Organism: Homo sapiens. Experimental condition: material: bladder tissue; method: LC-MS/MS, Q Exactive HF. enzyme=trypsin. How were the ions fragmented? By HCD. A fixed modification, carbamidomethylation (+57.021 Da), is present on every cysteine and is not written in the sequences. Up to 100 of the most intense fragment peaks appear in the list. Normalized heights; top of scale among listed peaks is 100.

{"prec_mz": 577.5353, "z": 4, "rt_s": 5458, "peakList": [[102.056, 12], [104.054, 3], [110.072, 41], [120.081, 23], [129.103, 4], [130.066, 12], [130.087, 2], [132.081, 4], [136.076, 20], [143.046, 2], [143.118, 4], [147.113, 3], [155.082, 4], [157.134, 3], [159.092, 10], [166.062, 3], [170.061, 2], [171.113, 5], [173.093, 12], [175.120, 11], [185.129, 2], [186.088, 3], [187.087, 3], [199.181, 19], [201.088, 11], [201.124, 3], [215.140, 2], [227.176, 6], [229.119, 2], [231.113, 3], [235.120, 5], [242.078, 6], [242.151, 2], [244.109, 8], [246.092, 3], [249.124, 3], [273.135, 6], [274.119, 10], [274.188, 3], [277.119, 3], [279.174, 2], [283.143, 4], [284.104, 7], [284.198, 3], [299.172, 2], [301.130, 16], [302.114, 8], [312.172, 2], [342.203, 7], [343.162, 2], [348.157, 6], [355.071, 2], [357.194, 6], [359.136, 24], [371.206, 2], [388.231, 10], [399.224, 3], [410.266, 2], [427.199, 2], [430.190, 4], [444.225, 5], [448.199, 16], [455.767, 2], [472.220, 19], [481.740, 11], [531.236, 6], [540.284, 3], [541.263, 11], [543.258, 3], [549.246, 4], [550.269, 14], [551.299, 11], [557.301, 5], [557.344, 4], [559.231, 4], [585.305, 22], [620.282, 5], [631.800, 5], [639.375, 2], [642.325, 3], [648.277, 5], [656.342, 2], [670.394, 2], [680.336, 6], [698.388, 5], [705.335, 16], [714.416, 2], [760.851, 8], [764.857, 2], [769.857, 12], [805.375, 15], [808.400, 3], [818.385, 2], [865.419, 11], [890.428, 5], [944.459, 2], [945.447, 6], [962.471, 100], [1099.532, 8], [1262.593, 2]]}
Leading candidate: LIDWGLAEFYHPGQEYNVR - secure, 99%
Modified residues: none
Theoretical neutral mass: 2306.1120 Da
Error: +0.0 ppm
Bonds covered: 17 of 18
Measured neutral mass: 2306.112 Da
Assignments:
ion	m/z
imm. E	102.056
imm. H	110.072
imm. F	120.081
imm. Y	136.076
int(GL-CO)	143.118
int(PG)	155.082
int(LA-CO)	157.134
imm. W	159.092
int(GL)	171.113
int(AE-CO)	173.093
y1	175.120
int(LA)	185.129
int(GQ)	186.088
a2	199.181
int(AE)	201.088
int(ID-CO)	201.124
b2	227.176
int(ID)	229.119
int(HP)	235.120
int(GLA)	242.151
int(WG)	244.109
int(EF-CO)	249.124
int(YH-CO)	273.135
int(DW-CO)	274.119
y2	274.188
int(EF)	277.119
int(PGQ)	283.143
int(YH)	301.130
int(DW)	302.114
b3	342.203
int(AEF)	348.157
int(WGL)	357.194
int(DWG)	359.136
y3-NH3	371.206
y3	388.231
int(FYH)	448.199
int(IDWG)	472.220
y8 2+	481.740
y9-H2O 2+	541.263
y9 2+	550.269
y4	551.299
b5	585.305
y10 2+	631.800
a6	670.394
y5	680.336
b6	698.388
y11 2+	705.335
y12-H2O 2+	760.851
y12 2+	769.857
y13 2+	805.375
y6	808.400
y7	865.419
y15 2+	890.428
y8-H2O	944.459
y8-NH3	945.447
y8	962.471
y9	1099.532
y10	1262.593